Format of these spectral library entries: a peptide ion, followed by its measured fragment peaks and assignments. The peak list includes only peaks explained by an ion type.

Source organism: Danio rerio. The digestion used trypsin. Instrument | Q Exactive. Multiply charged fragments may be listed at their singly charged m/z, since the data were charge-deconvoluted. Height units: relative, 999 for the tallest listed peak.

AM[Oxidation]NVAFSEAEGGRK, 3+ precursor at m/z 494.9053
<peaks>
102.0554,514 [imm(E)]
120.0810,693 [imm(F)]
129.1023,944 [y1-H2O]
130.0864,442 [y1-NH3]
147.1127,999 [y1]
155.0814,286 [b2-CH4SO]
219.0798,315 [b2]
269.1238,138 [b3-CH4SO]
285.1551,210 [int. NVA]
309.1710,121 [y6++]
333.1227,208 [b3]
364.6910,130 [y7-H2O++]
417.2564,324 [y4]
546.2975,459 [y5]
617.3350,586 [y6]
746.3806,204 [y7]
833.4088,706 [y8]
980.4747,620 [y9]
1051.5168,538 [y10]
1150.5785,150 [y11]
</peaks>
ID confidence: almost certain, 99%